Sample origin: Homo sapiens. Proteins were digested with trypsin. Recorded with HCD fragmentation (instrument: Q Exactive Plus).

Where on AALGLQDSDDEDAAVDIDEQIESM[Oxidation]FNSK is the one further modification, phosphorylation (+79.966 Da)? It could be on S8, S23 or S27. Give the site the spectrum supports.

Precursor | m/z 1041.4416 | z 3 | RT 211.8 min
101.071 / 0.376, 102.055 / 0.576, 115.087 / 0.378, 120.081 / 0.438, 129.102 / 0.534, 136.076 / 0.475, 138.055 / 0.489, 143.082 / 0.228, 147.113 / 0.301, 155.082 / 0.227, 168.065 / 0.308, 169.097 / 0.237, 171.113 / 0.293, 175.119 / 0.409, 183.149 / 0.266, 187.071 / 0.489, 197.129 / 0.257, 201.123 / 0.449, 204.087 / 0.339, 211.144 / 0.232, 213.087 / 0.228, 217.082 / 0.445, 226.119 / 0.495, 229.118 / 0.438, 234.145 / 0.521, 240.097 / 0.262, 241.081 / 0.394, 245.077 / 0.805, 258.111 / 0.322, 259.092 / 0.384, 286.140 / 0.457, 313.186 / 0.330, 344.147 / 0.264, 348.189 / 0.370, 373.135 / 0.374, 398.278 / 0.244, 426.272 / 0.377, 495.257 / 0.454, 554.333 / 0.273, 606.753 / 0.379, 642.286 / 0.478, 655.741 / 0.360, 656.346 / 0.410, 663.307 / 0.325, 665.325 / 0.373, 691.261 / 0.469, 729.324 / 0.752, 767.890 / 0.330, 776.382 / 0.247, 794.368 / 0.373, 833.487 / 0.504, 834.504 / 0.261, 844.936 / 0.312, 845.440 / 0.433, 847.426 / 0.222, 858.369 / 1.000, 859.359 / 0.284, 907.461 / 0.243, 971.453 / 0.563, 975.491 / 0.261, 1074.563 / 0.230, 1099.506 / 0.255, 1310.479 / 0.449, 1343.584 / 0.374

S8, not S23, is consistent with y6 at 729.324, y7 at 858.369 and y8 at 971.453. The observation of y6 at 729.324, y7 at 858.369 and y8 at 971.453 is consistent with S8 and inconsistent with S27. S8 is the modified position, so the peptide reads AALGLQDS[Phospho]DDEDAAVDIDEQIESM[Oxidation]FNSK.

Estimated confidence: secure
Peak annotations:
* 858.369 = y7
* 729.324 = y6
* 102.055 = immonium E
* 971.453 = y8
* 129.102 = y1-H2O
* 234.145 = y2
* 642.286 = y5
* 286.140 = internal AVD
* 495.257 = y4
* 1310.479 = b12
* 120.081 = immonium F
* 115.087 = a2
* 426.272 = b5
* 101.071 = immonium Q
* 1343.584 = y11
* 373.135 = internal DEQ
* 665.325 = y6-CH4SO
* 794.368 = y7-CH4SO
* 348.189 = y3
* 313.186 = b4
* 258.111 = internal DAA
* 147.113 = y1
* 554.333 = b6
* 344.147 = internal DID
* 1099.506 = y9
* 398.278 = a5
* 143.082 = b2